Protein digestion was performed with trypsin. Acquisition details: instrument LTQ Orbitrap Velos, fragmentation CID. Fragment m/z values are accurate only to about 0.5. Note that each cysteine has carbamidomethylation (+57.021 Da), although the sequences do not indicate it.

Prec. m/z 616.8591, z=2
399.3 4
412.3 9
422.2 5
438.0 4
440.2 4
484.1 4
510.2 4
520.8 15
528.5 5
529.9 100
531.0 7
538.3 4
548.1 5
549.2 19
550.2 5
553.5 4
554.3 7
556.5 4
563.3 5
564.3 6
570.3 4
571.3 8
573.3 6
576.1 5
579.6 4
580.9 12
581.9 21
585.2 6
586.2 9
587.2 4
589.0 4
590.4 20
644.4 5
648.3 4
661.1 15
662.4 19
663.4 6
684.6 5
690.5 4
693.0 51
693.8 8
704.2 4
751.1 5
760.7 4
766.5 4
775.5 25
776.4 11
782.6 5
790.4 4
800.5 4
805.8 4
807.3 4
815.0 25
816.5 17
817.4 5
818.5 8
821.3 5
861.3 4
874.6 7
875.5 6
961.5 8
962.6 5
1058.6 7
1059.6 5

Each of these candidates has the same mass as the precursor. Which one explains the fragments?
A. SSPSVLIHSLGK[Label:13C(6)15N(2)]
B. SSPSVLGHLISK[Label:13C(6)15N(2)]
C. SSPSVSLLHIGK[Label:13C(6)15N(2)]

Best fit: A

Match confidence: firm, 99%
Labelled peaks: 412.3 [y4], 440.2 [b5-18], 520.8 [y10-18^2+], 529.9 [y10^2+], 549.2 [y5], 550.2 [y5 13C], 571.3 [b6], 644.4 [y6-18], 662.4 [y6], 663.4 [y6 13C], 775.5 [y7], 776.4 [y7 13C], 874.6 [y8], 961.5 [y9], 962.6 [y9 13C], 1058.6 [y10], 1059.6 [y10 13C]